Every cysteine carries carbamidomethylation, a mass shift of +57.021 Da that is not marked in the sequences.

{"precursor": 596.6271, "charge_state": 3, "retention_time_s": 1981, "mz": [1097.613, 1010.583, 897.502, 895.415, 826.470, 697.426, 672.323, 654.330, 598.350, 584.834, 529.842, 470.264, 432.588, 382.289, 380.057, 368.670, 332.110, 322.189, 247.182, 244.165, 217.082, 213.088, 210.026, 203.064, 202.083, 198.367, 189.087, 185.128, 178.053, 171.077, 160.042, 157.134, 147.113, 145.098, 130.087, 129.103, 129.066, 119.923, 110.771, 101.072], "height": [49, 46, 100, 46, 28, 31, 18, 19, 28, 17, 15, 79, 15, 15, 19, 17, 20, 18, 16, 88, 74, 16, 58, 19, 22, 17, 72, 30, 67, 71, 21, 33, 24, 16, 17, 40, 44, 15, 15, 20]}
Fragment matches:
- 147.11: y(1)+ +K
- 244.17: y(2)+ +P
- 470.26: y(4)+ +PE
- 598.35: y(5)+ +K
- 697.43: y(6)+ +V
- 826.47: y(7)+ +E
- 897.50: y(8)+ +A
- 1010.58: y(9)+ +L
- 1097.61: y(10)+ +S
- 584.83: y(11)++ +A
- 217.08: b(2)+ +TD
- 332.11: b(3)+ +D
- 129.10: y(1)-H2O+
- 130.09: y(1)-NH3+
- 189.09: a(2)+
- 157.13: internal LA-CO
- 185.13: internal LA
- 202.08: internal SN
- 203.06: internal DS
Rank 1: TDDSSNASLAEVKPEPK [confident, 99%]
Elemental formula: C74H122N20O31
Matched intensity: 59%
Backbone bonds with an ion: 12 of 16

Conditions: The sample was digested using trypsin. Instrument used: Q Exactive. Fragmentation used: HCD.